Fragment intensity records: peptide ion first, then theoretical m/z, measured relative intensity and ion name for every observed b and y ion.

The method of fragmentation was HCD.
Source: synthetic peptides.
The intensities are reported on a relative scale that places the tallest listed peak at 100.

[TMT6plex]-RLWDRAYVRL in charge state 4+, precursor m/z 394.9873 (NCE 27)
132.102,11.5 y(1)+
193.639,34.6 b(1)++
194.139,7.7 y(3)++
288.203,15.4 y(2)+
319.526,46.1 b(5)+++
387.271,73.1 y(3)+
389.240,88.5 y(6)++
397.559,11.5 b(7)+++
400.734,100.0 b(4)++
430.582,19.2 b(8)+++
446.754,76.9 y(7)++
539.793,80.8 y(8)++
550.335,38.5 y(4)+
596.335,23.1 y(9)++
621.372,30.8 y(5)+

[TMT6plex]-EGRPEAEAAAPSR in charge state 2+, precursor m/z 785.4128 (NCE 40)
175.119,56.0 y(1)+
262.151,4.0 y(2)+
359.204,36.0 y(3)+
416.234,6.0 b(2)+
430.241,14.0 y(4)+
499.759,14.0 b(7)++
501.278,5.0 y(5)+
535.277,17.0 b(8)++
570.796,35.0 b(9)++
572.315,62.0 y(6)+
577.799,3.0 y(11)++
606.315,84.0 b(10)++
654.841,4.0 b(11)++
698.357,7.0 b(12)++
701.358,7.0 y(7)+
772.395,29.0 y(8)+
798.431,15.0 b(5)+
901.437,3.0 y(9)+
998.490,100.0 y(10)+
1069.548,8.0 b(8)+
1140.585,15.0 b(9)+
1211.613,27.0 y(12)+
1395.707,18.0 b(12)+

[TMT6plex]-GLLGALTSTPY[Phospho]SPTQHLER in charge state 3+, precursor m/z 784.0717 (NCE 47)
175.119,21.0 y(1)+
287.192,21.0 b(1)+
304.162,6.0 y(2)+
400.276,42.0 b(2)+
417.246,9.0 y(3)+
440.735,3.0 y(7)++
513.360,29.0 b(3)+
554.305,13.0 y(4)+
570.381,92.0 b(4)+
641.418,100.0 b(5)+
654.293,2.0 y(10)++
682.363,6.0 y(5)+
754.502,20.0 b(6)+
783.411,5.0 y(6)+
855.550,5.0 b(7)+
880.464,16.0 y(7)+
942.582,2.0 b(8)+
967.496,12.0 y(8)+
1307.578,4.0 y(10)+

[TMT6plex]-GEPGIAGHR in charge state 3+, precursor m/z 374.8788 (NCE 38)
156.593,11.0 y(2)++
175.119,65.0 y(1)+
185.103,11.0 y(3)++
220.622,8.0 y(4)++
287.192,15.0 b(1)+
312.178,10.0 y(2)+
369.199,32.0 y(3)+
416.234,85.0 b(2)+
440.236,78.0 y(4)+
513.287,20.0 b(3)+
553.320,10.0 y(5)+
570.308,100.0 b(4)+
610.342,6.0 y(6)+

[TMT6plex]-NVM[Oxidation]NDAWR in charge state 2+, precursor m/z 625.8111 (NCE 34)
175.119,36.0 y(1)+
344.213,18.0 b(1)+
361.198,5.0 y(2)+
432.235,100.0 y(3)+
443.282,15.0 b(2)+
547.262,2.0 y(4)+
590.317,4.0 b(3)+
661.305,5.0 y(5)+
704.360,2.0 b(4)+
808.341,2.0 y(6)+
819.387,22.0 b(5)+
890.424,13.0 b(6)+
907.409,2.0 y(7)+
1076.503,3.0 b(7)+

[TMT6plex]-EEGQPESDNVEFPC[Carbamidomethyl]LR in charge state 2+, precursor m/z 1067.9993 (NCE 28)
175.119,18.0 y(1)+
288.203,4.0 y(2)+
359.213,26.0 b(1)+
448.234,3.0 y(3)+
488.255,36.0 b(2)+
545.277,51.0 b(3)+
673.335,100.0 b(4)+
692.355,46.0 y(5)+
731.835,3.0 y(12)++
770.388,3.0 b(5)+
821.397,10.0 y(6)+
899.431,17.0 b(6)+
920.466,5.0 y(7)+
986.463,3.0 b(7)+
1034.509,48.0 y(8)+
1101.490,38.0 b(8)+
1149.536,3.0 y(9)+
1215.533,4.0 b(9)+
1236.568,10.0 y(10)+
1314.601,6.0 b(10)+
1443.644,11.0 b(11)+
1462.663,25.0 y(12)+
1590.712,7.0 b(12)+
1647.743,3.0 y(14)+
1776.786,2.0 y(15)+

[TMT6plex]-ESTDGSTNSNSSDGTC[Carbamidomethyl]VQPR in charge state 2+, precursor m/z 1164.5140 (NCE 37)
175.119,4.0 y(1)+
272.172,18.0 y(2)+
359.213,33.0 b(1)+
400.230,6.0 y(3)+
446.245,17.0 b(2)+
499.299,6.0 y(4)+
547.292,9.0 b(3)+
659.329,6.0 y(5)+
662.319,77.0 b(4)+
719.341,9.0 b(5)+
806.373,10.0 b(6)+
817.398,100.0 y(7)+
907.421,5.0 b(7)+
1019.457,6.0 y(9)+
1021.464,9.0 b(8)+
1106.490,9.0 y(10)+
1108.496,6.0 b(9)+
1222.538,6.0 b(10)+
1307.564,6.0 y(12)+
1421.607,5.0 y(13)+
1511.630,7.0 b(13)+
1666.708,6.0 y(16)+

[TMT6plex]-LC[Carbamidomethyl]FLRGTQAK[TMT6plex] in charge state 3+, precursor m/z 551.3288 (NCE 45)
224.160,2.0 y(2)++
343.254,48.0 b(1)+
376.276,70.0 y(1)+
445.274,2.0 y(6)++
447.313,55.0 y(2)+
460.273,6.0 b(5)++
488.784,1.0 b(6)++
501.816,3.0 y(7)++
503.285,100.0 b(2)+
539.307,2.0 b(7)++
575.371,19.0 y(3)+
603.337,9.0 b(8)++
638.855,3.0 b(9)++
650.353,70.0 b(3)+
655.366,9.0 y(9)++
676.419,11.0 y(4)+
733.441,41.0 y(5)+
763.437,27.0 b(4)+
1077.608,4.0 b(7)+
1205.666,2.0 b(8)+

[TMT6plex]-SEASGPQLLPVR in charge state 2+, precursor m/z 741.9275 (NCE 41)
175.119,65.0 y(1)+
274.187,3.0 y(2)+
317.202,27.0 b(1)+
371.240,44.0 y(3)+
446.245,48.0 b(2)+
484.324,16.0 y(4)+
517.282,35.0 b(3)+
597.408,8.0 y(5)+
604.314,43.0 b(4)+
661.335,100.0 b(5)+
725.467,2.0 y(6)+
758.388,5.0 b(6)+
822.520,13.0 y(7)+
879.541,16.0 y(8)+
886.447,84.0 b(7)+
966.573,17.0 y(9)+
999.531,25.0 b(8)+
1037.610,27.0 y(10)+
1112.615,8.0 b(9)+
1166.653,11.0 y(11)+

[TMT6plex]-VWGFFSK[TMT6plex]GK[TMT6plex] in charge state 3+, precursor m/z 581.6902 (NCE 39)
329.239,92.0 b(1)+
376.276,10.0 y(1)+
395.781,8.0 y(3)++
433.297,30.0 y(2)+
439.297,16.0 y(4)++
512.831,18.0 y(5)++
515.318,17.0 b(2)+
572.339,15.0 b(3)+
586.366,15.0 y(6)++
614.876,48.0 y(7)++
655.887,7.0 b(7)++
684.397,3.0 b(8)++
707.916,100.0 y(8)++
719.408,10.0 b(4)+
790.555,4.0 y(3)+
866.476,7.0 b(5)+
877.587,6.0 y(4)+
953.508,3.0 b(6)+
1024.656,4.0 y(5)+
1228.745,4.0 y(7)+
1414.825,1.0 y(8)+

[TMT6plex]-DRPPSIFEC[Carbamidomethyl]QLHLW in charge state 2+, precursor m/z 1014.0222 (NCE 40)
205.097,9.0 y(1)+
318.181,11.0 y(2)+
345.197,27.0 b(1)+
455.240,10.0 y(3)+
501.298,20.0 b(2)+
521.798,11.0 b(7)++
586.319,26.0 b(8)++
666.334,37.0 b(9)++
666.824,13.0 y(10)++
730.364,100.0 b(10)++
782.436,7.0 b(5)+
786.906,21.0 b(11)++
841.927,8.0 y(13)++
855.435,8.0 b(12)++
1042.588,6.0 b(7)+
1171.631,13.0 b(8)+
1331.661,9.0 b(9)+
1459.720,13.0 b(10)+
1572.804,10.0 b(11)+

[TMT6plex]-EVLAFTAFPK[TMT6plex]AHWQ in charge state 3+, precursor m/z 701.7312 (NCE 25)
147.076,9.4 y(1)+
333.156,43.4 y(2)+
359.213,5.7 b(1)+
458.281,5.7 b(2)+
470.215,24.5 y(3)+
498.285,100.0 y(6)++
541.252,17.0 y(4)+
571.365,7.6 b(3)+
571.819,64.2 y(7)++
607.338,15.1 y(8)++
642.402,24.5 b(4)+
657.861,9.4 y(9)++
731.396,7.6 y(10)++
781.971,43.4 b(10)++
789.471,17.0 b(5)+
817.490,77.4 b(11)++
823.456,3.8 y(12)++
872.990,5.7 y(13)++
886.019,98.2 b(12)++
890.518,13.2 b(6)+
898.510,7.6 y(5)+
961.556,41.5 b(7)+
995.562,84.9 y(6)+
1108.624,26.4 b(8)+
1142.631,13.2 y(7)+

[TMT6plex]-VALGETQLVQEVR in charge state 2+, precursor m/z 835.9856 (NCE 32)
175.119,46.0 y(1)+
274.187,66.0 y(2)+
329.239,100.0 b(1)+
400.276,82.0 b(2)+
403.230,7.0 y(3)+
513.360,54.0 b(3)+
531.289,11.0 y(4)+
570.381,16.0 b(4)+
630.357,11.0 y(5)+
699.424,36.0 b(5)+
743.441,10.0 y(6)+
800.472,14.0 b(6)+
871.500,9.0 y(7)+
928.530,37.0 b(7)+
972.547,29.0 y(8)+
1041.614,32.0 b(8)+
1101.590,9.0 y(9)+
1140.683,25.0 b(9)+
1158.611,58.0 y(10)+
1268.741,9.0 b(10)+
1271.695,36.0 y(11)+
1342.733,75.0 y(12)+
1397.784,18.0 b(11)+
1496.852,10.0 b(12)+